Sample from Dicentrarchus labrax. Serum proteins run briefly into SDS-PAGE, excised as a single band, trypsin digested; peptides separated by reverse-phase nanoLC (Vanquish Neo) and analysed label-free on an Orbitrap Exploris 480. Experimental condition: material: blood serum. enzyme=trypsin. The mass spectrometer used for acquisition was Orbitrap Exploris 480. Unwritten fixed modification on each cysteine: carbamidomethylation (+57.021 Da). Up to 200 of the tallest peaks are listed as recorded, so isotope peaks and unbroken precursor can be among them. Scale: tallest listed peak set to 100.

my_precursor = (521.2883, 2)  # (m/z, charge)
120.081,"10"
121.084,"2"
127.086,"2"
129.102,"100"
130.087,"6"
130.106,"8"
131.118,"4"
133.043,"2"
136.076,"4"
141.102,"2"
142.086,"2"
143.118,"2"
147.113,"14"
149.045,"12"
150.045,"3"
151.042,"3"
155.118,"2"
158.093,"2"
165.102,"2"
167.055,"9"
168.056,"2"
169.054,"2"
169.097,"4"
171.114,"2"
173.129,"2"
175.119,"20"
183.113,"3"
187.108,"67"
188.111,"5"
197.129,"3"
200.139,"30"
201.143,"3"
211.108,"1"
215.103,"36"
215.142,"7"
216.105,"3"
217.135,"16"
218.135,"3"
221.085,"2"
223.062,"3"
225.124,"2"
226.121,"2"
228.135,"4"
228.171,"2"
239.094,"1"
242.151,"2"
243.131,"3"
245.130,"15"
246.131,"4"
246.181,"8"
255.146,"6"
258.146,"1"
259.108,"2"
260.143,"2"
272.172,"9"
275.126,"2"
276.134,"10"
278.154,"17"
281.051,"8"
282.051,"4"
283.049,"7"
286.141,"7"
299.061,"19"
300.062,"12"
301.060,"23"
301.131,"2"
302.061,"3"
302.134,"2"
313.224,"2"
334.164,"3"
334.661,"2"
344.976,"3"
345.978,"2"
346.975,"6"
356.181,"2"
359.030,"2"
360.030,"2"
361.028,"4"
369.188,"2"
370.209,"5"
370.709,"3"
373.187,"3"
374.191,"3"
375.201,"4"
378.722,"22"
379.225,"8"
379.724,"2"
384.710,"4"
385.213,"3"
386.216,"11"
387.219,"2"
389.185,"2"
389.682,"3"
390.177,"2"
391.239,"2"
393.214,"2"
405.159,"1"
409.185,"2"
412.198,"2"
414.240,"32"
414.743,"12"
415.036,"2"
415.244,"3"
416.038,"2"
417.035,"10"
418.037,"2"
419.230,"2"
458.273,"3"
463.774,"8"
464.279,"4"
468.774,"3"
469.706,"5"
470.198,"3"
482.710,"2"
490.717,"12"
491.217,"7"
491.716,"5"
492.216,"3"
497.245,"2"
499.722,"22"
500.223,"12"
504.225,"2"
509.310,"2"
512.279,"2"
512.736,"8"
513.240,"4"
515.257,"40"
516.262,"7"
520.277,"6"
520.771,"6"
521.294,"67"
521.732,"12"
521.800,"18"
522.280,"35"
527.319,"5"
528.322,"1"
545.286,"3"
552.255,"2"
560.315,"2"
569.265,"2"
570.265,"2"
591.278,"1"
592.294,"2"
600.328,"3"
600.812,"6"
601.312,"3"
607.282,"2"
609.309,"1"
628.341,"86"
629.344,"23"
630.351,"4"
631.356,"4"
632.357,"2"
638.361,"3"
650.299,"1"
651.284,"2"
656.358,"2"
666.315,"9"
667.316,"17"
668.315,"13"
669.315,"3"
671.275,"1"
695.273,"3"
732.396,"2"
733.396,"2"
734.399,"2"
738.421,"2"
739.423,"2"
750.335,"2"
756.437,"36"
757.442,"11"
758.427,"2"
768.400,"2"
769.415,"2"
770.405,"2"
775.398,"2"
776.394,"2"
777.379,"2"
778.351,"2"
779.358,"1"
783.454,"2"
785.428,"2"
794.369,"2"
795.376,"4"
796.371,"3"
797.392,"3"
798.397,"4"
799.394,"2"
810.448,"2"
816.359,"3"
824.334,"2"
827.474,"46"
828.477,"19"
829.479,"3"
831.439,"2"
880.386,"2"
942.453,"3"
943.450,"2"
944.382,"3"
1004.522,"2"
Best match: DVAKIENPR, almost certain
PTMs: none
Formula: C44H76N14O15
Theoretical neutral mass: 1040.5615 Da
Mass error: +0.6 ppm
Explained intensity: 41%
Bonds covered: 8 of 8
From protein: Integrin beta (LOC127368572, A0A8P4KS23)
Protein positions: 91-99
Residues the ladder does not order: none
Matched peaks:
  143.118 internal-VA-CO
  158.093 y1-NH3
  171.114 internal-VA
  175.119 y1
  187.108 a2
  188.111 a2 isotope
  200.139 internal-AK
  201.143 internal-AK isotope
  215.103 b2
  216.105 b2 isotope
  255.146 y2-NH3
  258.146 a3
  272.172 y2
  286.141 b3
  313.224 internal-AKI
  369.188 y3-NH3
  370.209 y6-NH3++
  370.709 y6-NH3++ isotope
  378.722 y6++
  379.225 y6++ isotope
  379.724 y6++ 2nd isotope
  386.216 y3
  387.219 y3 isotope
  414.240 b4
  415.244 b4 isotope
  463.774 y8++
  464.279 y8++ isotope
  497.245 y4-H2O
  509.310 b5-H2O
  512.279 prec-H2O++
  515.257 y4
  516.262 y4 isotope
  527.319 b5
  528.322 b5 isotope
  628.341 y5
  629.344 y5 isotope
  630.351 y5 2nd isotope
  656.358 b6
  738.421 y6-H2O
  756.437 y6
  757.442 y6 isotope
  770.405 b7
  810.448 y7-NH3
  827.474 y7
  828.477 y7 isotope
  829.479 y7 2nd isotope